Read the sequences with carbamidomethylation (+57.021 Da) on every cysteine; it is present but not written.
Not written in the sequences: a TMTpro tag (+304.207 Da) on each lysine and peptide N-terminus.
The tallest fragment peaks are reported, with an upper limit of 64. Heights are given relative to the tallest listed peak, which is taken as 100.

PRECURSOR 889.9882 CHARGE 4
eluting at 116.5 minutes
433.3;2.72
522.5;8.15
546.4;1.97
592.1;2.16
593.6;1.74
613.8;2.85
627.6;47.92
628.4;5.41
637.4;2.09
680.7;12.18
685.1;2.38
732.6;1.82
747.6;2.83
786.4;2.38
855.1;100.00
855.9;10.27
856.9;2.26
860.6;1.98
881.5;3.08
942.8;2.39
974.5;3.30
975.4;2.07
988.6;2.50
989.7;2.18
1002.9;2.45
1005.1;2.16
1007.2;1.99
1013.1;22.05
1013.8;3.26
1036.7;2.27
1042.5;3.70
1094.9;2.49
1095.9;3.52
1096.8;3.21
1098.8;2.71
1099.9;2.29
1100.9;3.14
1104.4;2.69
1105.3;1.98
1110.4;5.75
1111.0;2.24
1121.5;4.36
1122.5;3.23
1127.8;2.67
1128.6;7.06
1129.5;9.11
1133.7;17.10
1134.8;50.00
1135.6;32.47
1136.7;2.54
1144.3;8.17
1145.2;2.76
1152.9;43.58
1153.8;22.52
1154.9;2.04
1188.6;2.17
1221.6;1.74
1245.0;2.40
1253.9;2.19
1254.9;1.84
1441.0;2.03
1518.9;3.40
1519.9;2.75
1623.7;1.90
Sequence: QISNLQQSISDAEQRGEN(+0.98)ALKDAK
Match confidence: 0.95
Mods: deamidation on N18; Molecular formula: C132[13C]21H257N37[15N]6O52; Precursor mass error: -2.2 ppm; Bonds covered: 9 of 23; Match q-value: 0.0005; Source protein: Keratin, type II cytoskeletal 1 (KRT1, P04264); Residues: 418-441; Organism: Homo sapiens
Peak annotations:
y2 +AK 522.5
y3 +D 637.4
y5++ +LK 592.1
y6 +A 1253.9
y6++ 627.6
y7++ +N(+0.98) 685.1
y13+++ 680.7
b2 +QI 546.4
b5 +SNL 860.6
b6 +Q 988.6
b11 1518.9
b18++ 1152.9
y6 M+1 1254.9
b11 M+1 1519.9

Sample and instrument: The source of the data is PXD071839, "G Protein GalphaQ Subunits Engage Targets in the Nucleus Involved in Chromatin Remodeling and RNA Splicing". Sample from Homo sapiens. The protease used was trypsin. Note that the data were acquired on Orbitrap Fusion with CID fragmentation. Fragment masses are of low resolution, good to about 0.5 m/z.